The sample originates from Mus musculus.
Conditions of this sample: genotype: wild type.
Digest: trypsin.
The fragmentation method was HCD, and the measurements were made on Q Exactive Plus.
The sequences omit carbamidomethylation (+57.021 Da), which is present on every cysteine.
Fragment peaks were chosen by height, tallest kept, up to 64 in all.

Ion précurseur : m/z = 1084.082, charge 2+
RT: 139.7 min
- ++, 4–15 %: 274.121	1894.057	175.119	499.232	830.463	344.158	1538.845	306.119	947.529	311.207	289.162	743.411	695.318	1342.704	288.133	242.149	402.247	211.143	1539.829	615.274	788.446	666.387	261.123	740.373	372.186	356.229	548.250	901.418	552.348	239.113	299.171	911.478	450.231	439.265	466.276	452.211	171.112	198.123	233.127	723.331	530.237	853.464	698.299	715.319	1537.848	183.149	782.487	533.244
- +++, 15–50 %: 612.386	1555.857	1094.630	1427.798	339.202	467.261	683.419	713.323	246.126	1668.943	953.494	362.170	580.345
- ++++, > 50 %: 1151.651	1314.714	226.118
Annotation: {"175.119": "y1", "289.162": "y2", "402.247": "y3", "612.386": "y5", "683.419": "y6", "782.487": "y7", "1094.630": "y10", "1151.651": "y11", "1314.714": "y12", "1427.798": "y13", "1555.857": "y14", "1668.943": "y15", "1894.057": "y17", "947.529": "y17(2+)", "274.121": "b2", "499.232": "b4", "740.373": "b6", "853.464": "b7", "666.387": "y6-NH3", "1537.848": "y14-H2O", "246.126": "a2", "171.112": "int VA", "183.149": "int LP-CO", "198.123": "int PQ-CO", "211.143": "int LP", "226.118": "int PQ", "242.149": "int QI", "339.202": "int LPQ", "467.261": "int PQIQ", "580.345": "int PQIQL", "743.411": "int PQIQLY"}
Putative IDs: {"CLPQIQLYGPTNVAPIINR": 0.90}
Modifications: only the fixed ones
Explained intensity: 73%
Bond coverage: 13 of 18
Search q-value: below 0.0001
From protein: Copine-6 (Cpne6, Q9Z140)
Location: 400-418
Residues whose order the peaks leave open: C1-L2, P3-Q4, P10-N12, P15-I16